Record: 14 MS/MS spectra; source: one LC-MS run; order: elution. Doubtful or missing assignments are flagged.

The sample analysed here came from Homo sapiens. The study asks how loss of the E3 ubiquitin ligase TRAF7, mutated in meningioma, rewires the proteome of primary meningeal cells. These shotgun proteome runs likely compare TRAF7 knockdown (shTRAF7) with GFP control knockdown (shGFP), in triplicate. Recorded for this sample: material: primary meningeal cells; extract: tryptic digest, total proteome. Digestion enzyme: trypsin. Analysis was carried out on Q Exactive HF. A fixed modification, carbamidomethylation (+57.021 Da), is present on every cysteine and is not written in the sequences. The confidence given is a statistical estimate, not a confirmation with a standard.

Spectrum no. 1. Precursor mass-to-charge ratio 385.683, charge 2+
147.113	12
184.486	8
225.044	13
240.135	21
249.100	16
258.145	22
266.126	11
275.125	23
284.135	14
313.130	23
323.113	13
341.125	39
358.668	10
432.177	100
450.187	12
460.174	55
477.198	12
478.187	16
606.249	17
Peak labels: nothing assigned
Putative peptide: unknown

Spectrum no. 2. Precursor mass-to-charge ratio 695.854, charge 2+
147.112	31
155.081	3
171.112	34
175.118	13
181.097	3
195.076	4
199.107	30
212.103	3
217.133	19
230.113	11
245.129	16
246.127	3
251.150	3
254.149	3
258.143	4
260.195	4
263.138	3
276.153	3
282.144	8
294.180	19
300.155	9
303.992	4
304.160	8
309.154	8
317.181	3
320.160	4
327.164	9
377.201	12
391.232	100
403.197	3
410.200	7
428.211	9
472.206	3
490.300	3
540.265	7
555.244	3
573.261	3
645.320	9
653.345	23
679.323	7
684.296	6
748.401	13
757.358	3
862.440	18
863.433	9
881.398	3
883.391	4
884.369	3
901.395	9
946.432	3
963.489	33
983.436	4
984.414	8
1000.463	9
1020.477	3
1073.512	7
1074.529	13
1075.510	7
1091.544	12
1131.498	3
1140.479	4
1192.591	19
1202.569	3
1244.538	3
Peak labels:
147.112	y1
171.112	a2
181.097	b2-18
199.107	b2
212.103	internal TQ-18
217.133	internal PF-28
230.113	internal TQ
245.129	internal PF
282.144	b3-18
294.180	y2
300.155	b3
309.154	internal PTQ-18
327.164	internal PTQ
391.232	y3
410.200	b4-18
428.211	b4
490.300	y4
645.320	y12^2
748.401	y7
862.440	y8
883.391	b9-18
884.369	b9-17
901.395	b9
963.489	y9
983.436	b10-17
1000.463	b10
1091.544	y10
1192.591	y11
Putative peptide: TPTQTNGSNVPFK
Match confidence: 0.90

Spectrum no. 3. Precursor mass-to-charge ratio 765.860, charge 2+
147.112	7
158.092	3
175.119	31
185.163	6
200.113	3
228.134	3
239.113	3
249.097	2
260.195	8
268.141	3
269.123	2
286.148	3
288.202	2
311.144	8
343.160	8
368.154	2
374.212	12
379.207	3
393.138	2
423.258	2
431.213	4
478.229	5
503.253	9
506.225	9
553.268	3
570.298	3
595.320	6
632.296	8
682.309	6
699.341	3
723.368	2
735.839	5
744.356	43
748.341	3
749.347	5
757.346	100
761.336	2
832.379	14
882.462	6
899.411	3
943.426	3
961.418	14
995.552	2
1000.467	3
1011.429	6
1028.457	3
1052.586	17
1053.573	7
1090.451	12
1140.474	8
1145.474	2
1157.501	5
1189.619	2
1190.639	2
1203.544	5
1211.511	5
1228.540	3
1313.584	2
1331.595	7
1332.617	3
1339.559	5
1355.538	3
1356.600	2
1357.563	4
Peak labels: nothing assigned
Putative peptide: unidentified

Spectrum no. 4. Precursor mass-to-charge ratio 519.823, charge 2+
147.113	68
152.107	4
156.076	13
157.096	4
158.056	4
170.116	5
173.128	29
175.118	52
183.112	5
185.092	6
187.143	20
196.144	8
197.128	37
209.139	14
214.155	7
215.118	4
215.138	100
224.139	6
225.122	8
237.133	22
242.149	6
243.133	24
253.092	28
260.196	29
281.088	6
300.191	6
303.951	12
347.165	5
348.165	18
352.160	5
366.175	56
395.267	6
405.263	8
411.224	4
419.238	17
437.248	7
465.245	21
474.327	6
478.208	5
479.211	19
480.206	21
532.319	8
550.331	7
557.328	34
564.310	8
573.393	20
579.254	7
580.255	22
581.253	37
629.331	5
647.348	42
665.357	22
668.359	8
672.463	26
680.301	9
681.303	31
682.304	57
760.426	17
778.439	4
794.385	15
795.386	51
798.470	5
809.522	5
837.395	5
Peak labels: nothing assigned
Putative peptide: no confident match

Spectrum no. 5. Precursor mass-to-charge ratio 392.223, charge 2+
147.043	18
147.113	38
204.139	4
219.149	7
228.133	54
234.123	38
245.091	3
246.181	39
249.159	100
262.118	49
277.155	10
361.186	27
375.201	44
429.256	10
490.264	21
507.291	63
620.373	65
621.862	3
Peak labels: nothing assigned
Putative peptide: no reliable match

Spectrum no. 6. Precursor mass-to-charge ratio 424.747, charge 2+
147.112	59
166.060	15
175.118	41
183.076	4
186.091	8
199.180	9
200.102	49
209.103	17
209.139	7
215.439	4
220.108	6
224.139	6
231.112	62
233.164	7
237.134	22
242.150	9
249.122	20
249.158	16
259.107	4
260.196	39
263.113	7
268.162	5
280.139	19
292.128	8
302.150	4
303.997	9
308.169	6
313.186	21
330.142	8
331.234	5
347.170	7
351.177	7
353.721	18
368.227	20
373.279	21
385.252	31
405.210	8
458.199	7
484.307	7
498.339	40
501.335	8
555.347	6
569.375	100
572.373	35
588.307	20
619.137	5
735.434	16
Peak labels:
147.112	y1
249.122	a2
259.107	b2-18
260.196	y2
313.186	internal AQI
330.142	b3-18
347.170	internal FAQ
373.279	y3
458.199	b4-18
484.307	y4-17
501.335	y4
555.347	y5-17
572.373	y5
Putative peptide: EFAQIIK
Match confidence: 0.45
Competing matches: EFAQLIK (0.45)
The sequence fits with Ile and with Leu.

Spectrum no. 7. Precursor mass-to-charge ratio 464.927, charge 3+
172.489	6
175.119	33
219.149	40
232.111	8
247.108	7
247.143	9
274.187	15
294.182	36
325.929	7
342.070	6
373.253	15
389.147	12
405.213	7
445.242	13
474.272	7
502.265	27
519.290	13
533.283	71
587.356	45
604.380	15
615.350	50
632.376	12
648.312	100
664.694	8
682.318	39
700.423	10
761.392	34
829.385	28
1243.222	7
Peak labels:
175.119	y1
294.182	y5^2
474.272	y4
587.356	y5
632.376	y10^2
700.423	y6
Putative peptide: EHRNRLLADIR
Match confidence: 0.50

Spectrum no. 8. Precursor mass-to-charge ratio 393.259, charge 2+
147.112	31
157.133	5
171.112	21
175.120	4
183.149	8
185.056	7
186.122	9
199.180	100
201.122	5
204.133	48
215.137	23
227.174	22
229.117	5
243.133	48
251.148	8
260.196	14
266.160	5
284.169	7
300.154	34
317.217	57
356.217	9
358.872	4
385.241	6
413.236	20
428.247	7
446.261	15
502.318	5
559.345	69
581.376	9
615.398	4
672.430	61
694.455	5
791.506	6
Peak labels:
147.112	y1
171.112	internal LG
186.122	y2-18
199.180	a2
204.133	y2
215.137	internal LE-28
227.174	b2
243.133	internal LE
300.154	internal ELG
317.217	y3
356.217	internal ILE
413.236	internal LELG
428.247	y4-18
446.261	y4
559.345	y5
672.430	y6
Putative peptide: LILELGK
Match confidence: 0.95

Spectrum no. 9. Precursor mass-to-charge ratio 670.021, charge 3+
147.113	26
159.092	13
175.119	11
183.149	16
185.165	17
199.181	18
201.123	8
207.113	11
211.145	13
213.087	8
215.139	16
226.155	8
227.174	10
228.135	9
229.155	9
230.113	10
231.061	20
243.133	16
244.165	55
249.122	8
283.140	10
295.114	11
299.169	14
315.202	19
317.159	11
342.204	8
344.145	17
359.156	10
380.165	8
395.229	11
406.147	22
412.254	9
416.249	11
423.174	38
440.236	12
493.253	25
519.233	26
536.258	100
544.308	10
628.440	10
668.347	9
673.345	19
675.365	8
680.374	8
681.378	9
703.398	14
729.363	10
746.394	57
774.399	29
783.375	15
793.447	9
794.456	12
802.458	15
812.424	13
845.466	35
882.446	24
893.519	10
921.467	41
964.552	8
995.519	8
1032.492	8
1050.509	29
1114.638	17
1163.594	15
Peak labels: nothing assigned
Putative peptide: unidentified

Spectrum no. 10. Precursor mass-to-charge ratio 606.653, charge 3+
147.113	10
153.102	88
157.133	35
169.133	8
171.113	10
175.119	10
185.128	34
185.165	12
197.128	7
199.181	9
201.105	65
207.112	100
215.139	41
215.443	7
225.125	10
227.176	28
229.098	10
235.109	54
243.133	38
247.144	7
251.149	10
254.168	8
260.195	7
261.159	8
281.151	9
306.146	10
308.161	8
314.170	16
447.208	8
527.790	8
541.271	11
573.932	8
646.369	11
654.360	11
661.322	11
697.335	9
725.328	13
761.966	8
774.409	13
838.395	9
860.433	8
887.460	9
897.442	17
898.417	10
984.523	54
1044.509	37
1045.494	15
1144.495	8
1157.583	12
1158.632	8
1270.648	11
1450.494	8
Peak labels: nothing assigned
Putative peptide: not identified

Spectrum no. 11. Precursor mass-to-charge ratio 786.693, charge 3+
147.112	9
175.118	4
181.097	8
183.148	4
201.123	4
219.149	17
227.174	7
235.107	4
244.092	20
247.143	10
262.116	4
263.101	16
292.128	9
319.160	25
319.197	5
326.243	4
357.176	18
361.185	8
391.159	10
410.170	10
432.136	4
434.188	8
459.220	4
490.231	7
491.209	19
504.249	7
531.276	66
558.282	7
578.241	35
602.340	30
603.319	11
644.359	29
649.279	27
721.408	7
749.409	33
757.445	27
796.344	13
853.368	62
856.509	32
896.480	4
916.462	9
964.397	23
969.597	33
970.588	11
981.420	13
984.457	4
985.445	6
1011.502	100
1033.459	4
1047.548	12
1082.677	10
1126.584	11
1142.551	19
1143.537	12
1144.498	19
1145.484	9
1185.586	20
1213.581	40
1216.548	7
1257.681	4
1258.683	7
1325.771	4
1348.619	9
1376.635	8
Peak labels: nothing assigned
Putative peptide: no reliable match

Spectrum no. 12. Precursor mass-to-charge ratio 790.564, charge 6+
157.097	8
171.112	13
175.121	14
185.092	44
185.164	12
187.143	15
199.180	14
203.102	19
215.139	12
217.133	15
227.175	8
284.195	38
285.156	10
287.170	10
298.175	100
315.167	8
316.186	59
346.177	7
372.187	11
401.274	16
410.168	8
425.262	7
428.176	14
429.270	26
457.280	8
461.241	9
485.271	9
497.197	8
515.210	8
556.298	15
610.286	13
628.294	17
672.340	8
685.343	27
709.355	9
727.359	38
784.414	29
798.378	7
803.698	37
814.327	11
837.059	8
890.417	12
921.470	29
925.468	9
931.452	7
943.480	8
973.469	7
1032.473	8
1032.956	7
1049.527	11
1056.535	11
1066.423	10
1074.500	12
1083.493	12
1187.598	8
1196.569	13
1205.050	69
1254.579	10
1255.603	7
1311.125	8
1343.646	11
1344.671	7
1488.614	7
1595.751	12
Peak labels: nothing assigned
Putative peptide: unassigned

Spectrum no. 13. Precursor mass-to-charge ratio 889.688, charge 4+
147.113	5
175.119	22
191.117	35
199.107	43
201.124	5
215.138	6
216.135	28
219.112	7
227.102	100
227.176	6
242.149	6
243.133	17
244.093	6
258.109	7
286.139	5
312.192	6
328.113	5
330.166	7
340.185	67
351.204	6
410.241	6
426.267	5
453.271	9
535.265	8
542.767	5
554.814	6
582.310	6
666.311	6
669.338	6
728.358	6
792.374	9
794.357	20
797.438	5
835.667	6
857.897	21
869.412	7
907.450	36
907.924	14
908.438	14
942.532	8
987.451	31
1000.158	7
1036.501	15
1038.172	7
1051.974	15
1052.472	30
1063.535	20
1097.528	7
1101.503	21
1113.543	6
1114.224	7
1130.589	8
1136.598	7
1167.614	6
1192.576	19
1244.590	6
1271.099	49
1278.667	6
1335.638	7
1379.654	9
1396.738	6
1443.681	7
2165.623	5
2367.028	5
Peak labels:
175.119	y1
191.117	a2
219.112	b2
330.166	internal LES
340.185	internal PEL
453.271	internal PELL
542.767	y8^2
582.310	internal PELLE
792.374	y12^2
857.897	y13^2
907.450	y14^2
987.451	y15^2
1000.158	y24^3
1051.974	y16^2
1052.472	y16^2 isotope
1101.503	y17^2
1271.099	y20^2
Putative peptide: FAPELLESKPEIVECVMEQLEHMEENLRR
Match confidence: 0.90

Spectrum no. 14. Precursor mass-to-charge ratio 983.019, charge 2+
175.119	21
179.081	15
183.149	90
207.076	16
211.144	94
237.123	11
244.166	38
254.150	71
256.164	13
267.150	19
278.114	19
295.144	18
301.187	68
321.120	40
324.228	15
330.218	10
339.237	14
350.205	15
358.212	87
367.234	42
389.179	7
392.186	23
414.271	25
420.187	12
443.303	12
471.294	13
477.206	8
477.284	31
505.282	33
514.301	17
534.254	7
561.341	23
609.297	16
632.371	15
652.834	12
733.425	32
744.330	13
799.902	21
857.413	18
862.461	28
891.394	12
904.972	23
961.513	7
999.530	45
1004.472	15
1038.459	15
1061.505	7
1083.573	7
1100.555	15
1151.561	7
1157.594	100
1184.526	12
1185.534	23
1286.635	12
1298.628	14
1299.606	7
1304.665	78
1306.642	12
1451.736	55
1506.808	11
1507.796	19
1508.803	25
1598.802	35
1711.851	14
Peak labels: nothing assigned
Putative peptide: no reliable match